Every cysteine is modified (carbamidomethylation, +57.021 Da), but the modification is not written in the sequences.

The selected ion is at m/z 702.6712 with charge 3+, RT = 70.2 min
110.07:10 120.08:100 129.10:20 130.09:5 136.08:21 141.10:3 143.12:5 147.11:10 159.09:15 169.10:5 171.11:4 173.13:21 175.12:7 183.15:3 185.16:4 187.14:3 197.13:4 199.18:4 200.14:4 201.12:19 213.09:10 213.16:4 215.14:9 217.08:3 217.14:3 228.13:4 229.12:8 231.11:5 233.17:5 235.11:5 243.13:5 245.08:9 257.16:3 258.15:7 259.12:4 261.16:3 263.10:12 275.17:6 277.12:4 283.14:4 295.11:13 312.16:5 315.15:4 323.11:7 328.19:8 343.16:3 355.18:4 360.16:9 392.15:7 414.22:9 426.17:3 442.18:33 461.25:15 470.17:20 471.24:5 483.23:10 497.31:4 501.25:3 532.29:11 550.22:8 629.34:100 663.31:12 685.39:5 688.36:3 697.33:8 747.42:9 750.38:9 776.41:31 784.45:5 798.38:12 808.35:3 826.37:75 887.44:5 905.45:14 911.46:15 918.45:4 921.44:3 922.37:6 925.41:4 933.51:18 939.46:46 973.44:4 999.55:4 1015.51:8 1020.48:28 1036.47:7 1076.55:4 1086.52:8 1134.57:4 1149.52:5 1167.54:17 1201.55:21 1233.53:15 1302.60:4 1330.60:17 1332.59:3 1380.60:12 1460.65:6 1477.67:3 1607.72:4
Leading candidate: YLHGPEEIFDEFPAWQK [secure, 99%]
PTMs: none | Matched intensity: 65% | Backbone bonds with an ion: 13 of 16 | Precursor neutral mass: 2104.992 Da
Peak identities:
| m/z | ion |
|---|---|
| 110.07 | imm(H) |
| 120.08 | imm(F) |
| 129.10 | y1-18 |
| 130.09 | y1-17 |
| 136.08 | imm(Y) |
| 141.10 | PA-28 internal |
| 147.11 | y1 |
| 159.09 | imm(W) |
| 169.10 | PA internal |
| 215.14 | EI-28 internal |
| 217.08 | DE-28 internal |
| 233.17 | IF-28 internal |
| 235.11 | FD-28 internal |
| 243.13 | EI internal |
| 245.08 | DE internal |
| 257.16 | y2-18 |
| 258.15 | y2-17 |
| 261.16 | IF internal |
| 263.10 | FD internal |
| 275.17 | y2 |
| 277.12 | EF internal |
| 315.15 | WQ internal |
| 355.18 | PAW internal |
| 392.15 | FDE internal |
| 414.22 | b3 |
| 461.25 | y3 |
| 471.24 | b4 |
| 483.23 | PAWQ internal |
| 532.29 | y4 |
| 629.34 | y5 |
| 697.33 | b6 |
| 776.41 | y6 |
| 798.38 | a7 |
| 826.37 | b7 |
| 887.44 | y7-18 |
| 905.45 | y7 |
| 911.46 | a8 |
| 921.44 | b8-18 |
| 939.46 | b8 |
| 1020.48 | y8 |
| 1086.52 | b9 |
| 1167.54 | y9 |
| 1201.55 | b10 |
| 1302.60 | a11 |
| 1330.60 | b11 |
| 1477.67 | b12 |

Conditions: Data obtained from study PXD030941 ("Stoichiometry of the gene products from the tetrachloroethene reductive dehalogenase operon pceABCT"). Sonication lysis, ultracentrifugation into soluble and membrane fractions, RapiGest, reduction/alkylation, Trypsin/LysC digestion, C18 stage tip; nanoLC C18 150 min gradient on Orbitrap Exploris 480, DDA top10 HCD. Protease: trypsin. Instrument: Orbitrap Exploris 480.